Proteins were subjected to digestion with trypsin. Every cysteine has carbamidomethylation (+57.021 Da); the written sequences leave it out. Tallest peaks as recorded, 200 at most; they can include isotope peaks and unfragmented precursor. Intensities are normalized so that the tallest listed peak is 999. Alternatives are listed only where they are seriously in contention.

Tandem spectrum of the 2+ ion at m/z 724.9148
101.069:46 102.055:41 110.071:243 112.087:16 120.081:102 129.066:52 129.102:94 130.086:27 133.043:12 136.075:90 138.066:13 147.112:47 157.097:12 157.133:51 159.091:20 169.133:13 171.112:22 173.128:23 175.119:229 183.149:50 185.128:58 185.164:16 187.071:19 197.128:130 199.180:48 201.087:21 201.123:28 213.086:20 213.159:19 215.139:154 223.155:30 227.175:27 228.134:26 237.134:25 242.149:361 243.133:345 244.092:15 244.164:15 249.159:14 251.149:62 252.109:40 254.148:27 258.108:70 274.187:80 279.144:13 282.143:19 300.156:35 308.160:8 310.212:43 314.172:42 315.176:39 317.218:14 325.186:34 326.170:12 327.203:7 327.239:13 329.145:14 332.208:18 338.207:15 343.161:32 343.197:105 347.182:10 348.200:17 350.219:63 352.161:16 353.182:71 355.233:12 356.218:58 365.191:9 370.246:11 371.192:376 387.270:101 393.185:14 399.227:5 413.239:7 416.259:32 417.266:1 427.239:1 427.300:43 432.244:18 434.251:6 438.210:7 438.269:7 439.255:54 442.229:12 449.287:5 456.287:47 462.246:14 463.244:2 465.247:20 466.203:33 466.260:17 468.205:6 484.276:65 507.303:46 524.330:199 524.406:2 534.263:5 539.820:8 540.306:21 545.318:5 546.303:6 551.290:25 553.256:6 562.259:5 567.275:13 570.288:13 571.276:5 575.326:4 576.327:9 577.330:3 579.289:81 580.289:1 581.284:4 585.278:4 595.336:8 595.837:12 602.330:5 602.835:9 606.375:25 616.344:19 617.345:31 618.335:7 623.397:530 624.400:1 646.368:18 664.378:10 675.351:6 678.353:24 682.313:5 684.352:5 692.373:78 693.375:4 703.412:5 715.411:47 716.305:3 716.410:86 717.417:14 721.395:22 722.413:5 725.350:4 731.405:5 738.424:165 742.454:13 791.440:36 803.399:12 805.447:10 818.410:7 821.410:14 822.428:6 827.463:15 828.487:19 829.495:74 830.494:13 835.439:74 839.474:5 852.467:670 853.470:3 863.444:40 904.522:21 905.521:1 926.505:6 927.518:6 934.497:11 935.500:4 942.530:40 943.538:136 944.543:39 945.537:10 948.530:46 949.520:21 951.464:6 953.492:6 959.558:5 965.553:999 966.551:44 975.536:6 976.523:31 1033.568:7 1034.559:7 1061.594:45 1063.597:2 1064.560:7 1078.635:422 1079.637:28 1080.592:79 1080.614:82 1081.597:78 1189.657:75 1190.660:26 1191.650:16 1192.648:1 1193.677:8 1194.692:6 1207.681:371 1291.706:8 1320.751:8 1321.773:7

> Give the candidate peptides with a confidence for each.
- GAIEIINDVHLVR	0.99

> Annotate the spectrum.
m/z 175.119: y1
m/z 274.187: y2
m/z 387.270: y3
m/z 524.330: y4
m/z 623.397: y5
m/z 738.424: y6
m/z 852.467: y7
m/z 965.553: y8
m/z 1078.635: y9
m/z 539.820: y9++
m/z 1207.681: y10
m/z 1320.751: y11
m/z 129.066: b2
m/z 242.149: b3
m/z 371.192: b4
m/z 484.276: b5
m/z 370.246: y3-NH3
m/z 507.303: y4-NH3
m/z 606.375: y5-NH3
m/z 721.395: y6-NH3
m/z 835.439: y7-NH3
m/z 948.530: y8-NH3
m/z 1189.657: y10-H2O
m/z 595.336: y10-H2O++
m/z 353.182: b4-H2O
m/z 466.260: b5-H2O
m/z 101.069: a2
m/z 343.197: a4
m/z 157.133: int(AI-CO)
m/z 185.128: int(AI)
m/z 185.164: int(LV-CO)
m/z 199.180: int(II-CO)
m/z 213.159: int(LV)
m/z 215.139: int(IE-CO)
m/z 223.155: int(HL-CO)
m/z 227.175: int(II)
m/z 228.134: int(IN)
m/z 237.134: int(VH)
m/z 243.133: int(IE)
m/z 251.149: int(HL)
m/z 314.172: int(AIE)
m/z 329.145: int(NDV)
m/z 338.207: int(IEI-H2O)
m/z 343.161: int(IND)
m/z 350.219: int(VHL)
m/z 352.161: int(DVH)
m/z 356.218: int(IEI)
m/z 442.229: int(INDV)
m/z 449.287: int(VHLV)
m/z 465.247: int(DVHL)
m/z 466.203: int(NDVH)
m/z 102.055: imm(E)
m/z 110.071: imm(H)
m/z 112.087: imm(R-NH3)
m/z 624.400: y5 isotope
m/z 853.470: y7 isotope
m/z 966.551: y8 isotope
m/z 1079.637: y9 isotope
m/z 1190.660: y10-H2O isotope

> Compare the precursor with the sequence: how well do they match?
The m/z calculates to 724.9146, so the error is +0.2 ppm.